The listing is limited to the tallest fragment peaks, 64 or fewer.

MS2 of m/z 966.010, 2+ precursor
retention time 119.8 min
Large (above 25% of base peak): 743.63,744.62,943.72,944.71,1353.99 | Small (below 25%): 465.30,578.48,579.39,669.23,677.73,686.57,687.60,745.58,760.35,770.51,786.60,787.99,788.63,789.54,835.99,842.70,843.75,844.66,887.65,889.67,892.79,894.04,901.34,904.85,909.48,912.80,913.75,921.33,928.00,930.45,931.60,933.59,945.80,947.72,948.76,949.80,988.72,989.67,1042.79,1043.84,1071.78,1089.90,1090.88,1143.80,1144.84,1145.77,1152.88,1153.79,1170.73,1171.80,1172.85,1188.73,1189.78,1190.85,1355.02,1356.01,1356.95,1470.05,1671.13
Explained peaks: 743.63 (y6), 943.72 (y8), 744.62 (y6+i), 944.71 (y8+i), 1353.99 (y12), 988.72 (b9), 1170.73 (b11-H2O), 1171.80 (b11-H2O+i), 1188.73 (b11), 1355.02 (y12+i), 1143.80 (y10), 1189.78 (b11+i), 1042.79 (y9), 842.70 (y7), 578.48 (b5), 989.67 (b9+i), 788.63 (b7), 1144.84 (y10+i), 889.67 (b8), 1043.84 (y9+i), 843.75 (y7+i), 677.73 (y12^2), 789.54 (b7+i), 1089.90 (b10), 1071.78 (b10-H2O), 579.39 (b5+i), 1671.13 (y15), 770.51 (b7-H2O)
Best hit: LFDSDPITVTVPVE[Carbamidomethyl]VSR (0.70)

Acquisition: Sample from Homo sapiens. Sample conditions: material: carotid atherosclerotic plaque tissue; clinical group: carotid atherosclerosis; method: SDS-PAGE in-gel tryptic digest, label-free LC-MS/MS; fraction: gel band 14. Protease: trypsin. Fragmentation was done with CID. Expect fragment mass errors of up to 0.5 m/z.